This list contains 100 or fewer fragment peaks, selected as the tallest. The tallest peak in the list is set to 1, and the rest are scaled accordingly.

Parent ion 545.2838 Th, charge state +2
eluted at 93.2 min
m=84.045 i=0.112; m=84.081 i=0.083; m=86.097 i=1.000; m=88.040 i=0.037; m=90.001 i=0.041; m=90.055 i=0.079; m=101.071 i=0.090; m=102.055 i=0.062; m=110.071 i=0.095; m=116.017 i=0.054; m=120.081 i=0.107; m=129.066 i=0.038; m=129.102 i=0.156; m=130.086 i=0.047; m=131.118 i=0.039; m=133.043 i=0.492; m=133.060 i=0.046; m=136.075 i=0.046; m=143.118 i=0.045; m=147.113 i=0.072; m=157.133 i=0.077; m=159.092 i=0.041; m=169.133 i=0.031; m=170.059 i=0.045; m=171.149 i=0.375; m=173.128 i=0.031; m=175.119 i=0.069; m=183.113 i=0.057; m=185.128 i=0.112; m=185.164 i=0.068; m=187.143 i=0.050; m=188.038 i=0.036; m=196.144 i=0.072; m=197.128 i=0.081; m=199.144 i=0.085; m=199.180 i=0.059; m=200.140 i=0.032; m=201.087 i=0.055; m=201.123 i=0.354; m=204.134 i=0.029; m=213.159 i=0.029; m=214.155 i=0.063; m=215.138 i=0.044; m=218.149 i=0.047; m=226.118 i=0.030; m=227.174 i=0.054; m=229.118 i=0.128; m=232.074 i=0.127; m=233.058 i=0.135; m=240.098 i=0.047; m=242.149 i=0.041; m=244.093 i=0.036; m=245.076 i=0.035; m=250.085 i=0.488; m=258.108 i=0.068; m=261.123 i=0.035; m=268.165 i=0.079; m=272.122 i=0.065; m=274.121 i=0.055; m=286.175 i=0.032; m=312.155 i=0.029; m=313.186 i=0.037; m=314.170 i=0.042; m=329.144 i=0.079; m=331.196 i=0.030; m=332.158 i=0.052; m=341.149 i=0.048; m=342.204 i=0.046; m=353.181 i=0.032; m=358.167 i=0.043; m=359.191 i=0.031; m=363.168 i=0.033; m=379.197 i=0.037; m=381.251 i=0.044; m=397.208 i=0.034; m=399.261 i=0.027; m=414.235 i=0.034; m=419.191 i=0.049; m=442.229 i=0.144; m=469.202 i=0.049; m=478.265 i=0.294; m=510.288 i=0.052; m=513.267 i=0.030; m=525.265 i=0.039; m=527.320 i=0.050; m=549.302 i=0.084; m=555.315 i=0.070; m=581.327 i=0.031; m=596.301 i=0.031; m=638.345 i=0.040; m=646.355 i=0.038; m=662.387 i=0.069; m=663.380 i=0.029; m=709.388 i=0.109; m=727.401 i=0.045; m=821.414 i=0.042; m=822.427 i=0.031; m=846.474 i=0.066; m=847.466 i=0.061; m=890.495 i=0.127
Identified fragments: 90.06 y1 +A | 250.09 y2 +C[+57.0215] | 363.17 y3 +L | 185.13 b2 +LA | 314.17 b3 +E | 442.23 b4 +Q | 555.32 b5 +I | 727.40 b7 +AT | 232.07 y2-H2O | 709.39 b7-H2O | 157.13 a2 | 286.18 a3 | 414.24 a4 | 527.32 a5 | 313.19 internal QIA | 329.14 internal AEQ | 399.26 internal IATL | 84.05 immonium E-H2O | 86.10 immonium L/I | 101.07 immonium Q | 102.06 immonium E | 133.04 immonium C(cam)
Leading candidate: LAEQIATLC[+57.0215]A, probability 99%
Modified residues: carbamidomethylation on C9 | Molecular formula: C46H80N12O16S | Calculated monoisotopic mass: 1088.5536 Da | Mass error: -0.5 ppm | Explained intensity: 40% | Protein's organism: Mus musculus

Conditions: The sample is from Mus musculus. The sample: genotype: wild type. Enzyme: trypsin. Fragment spectra were generated by HCD and measured on Q Exactive Plus.